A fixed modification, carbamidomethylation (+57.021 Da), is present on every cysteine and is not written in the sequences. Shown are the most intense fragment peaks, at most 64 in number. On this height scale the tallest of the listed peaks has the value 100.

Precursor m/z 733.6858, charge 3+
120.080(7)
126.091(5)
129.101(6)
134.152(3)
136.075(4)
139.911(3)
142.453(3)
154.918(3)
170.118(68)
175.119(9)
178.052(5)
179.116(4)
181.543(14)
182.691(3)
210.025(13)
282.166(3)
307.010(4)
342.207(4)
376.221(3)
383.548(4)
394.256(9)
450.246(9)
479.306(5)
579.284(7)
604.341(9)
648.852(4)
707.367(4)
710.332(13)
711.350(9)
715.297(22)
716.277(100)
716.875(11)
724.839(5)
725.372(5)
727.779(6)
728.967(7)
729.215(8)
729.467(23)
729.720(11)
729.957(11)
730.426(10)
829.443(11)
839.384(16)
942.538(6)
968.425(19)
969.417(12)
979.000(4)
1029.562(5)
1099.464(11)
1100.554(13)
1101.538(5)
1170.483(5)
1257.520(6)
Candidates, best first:
* KTLNASDVLSAMEEMEFQR	very high, 99%
Calculated mass: 2198.0348 Da; Precursor mass error: +0.4 ppm; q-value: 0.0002; Source protein: DNA polymerase epsilon subunit 3 (POLE3, Q9NRF9); Neutral mass: 2198.036 Da
Peak labels: 968.43 = y_7, 839.38 = y_6, 710.33 = y_5, 829.44 = b_8, 1099.46 = y_8, 450.25 = y_3, 175.12 = y_1, 120.08 = Imm-F, 579.28 = y_4, 1257.52 = y_10, 942.54 = b_9, 1029.56 = b_10, 1170.48 = y_9

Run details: Origin (species): Homo sapiens. The digest was prepared with trypsin. Peptides were fragmented with HCD and the spectra were recorded on Orbitrap Eclipse.